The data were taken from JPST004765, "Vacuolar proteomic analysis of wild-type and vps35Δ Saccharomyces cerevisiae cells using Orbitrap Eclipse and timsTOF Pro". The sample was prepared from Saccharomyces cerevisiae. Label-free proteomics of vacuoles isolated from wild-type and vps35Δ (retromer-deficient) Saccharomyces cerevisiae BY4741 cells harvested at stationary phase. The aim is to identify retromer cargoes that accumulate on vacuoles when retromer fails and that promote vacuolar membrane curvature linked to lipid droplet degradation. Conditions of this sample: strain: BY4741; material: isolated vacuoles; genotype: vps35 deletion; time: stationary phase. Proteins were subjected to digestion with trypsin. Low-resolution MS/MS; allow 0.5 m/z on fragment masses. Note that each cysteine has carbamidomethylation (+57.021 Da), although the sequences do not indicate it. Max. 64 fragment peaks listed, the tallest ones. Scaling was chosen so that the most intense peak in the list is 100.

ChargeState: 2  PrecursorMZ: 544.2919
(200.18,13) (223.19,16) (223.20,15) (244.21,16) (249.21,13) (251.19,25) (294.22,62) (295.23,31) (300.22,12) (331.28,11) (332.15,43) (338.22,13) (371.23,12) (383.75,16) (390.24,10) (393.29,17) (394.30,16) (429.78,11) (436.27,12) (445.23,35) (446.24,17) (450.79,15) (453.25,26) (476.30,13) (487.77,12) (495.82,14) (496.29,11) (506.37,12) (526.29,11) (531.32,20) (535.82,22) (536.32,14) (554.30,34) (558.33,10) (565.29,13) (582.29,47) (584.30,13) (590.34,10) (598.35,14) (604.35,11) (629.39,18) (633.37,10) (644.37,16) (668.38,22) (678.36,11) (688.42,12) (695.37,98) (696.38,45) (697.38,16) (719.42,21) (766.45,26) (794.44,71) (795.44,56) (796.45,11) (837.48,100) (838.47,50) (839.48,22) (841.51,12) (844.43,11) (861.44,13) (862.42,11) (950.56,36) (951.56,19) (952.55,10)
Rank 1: HISDELVFK
ID confidence: 99%
Formula: C50H78N12O15
Calculated monoisotopic mass: 1086.5710 Da
Backbone bonds with an ion: 7 of 8
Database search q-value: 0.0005
From protein: GTPase-activating protein BEM2/IPL2 (BEM2, P39960)
Measured neutral mass: 1086.569 Da
Peptide ends: one end was not made by the enzyme
Order not shown by the fragments: F8-K9
What each peak is: a2 223.19, b2 251.19, y2 294.22, b3 338.22, y3 393.29, b4 453.25, y4 506.37, b5 582.29, b6 695.37, b6+i 696.38, b7 794.44, y7 837.48, y7+i 838.47, y8 950.56, y8+i 951.56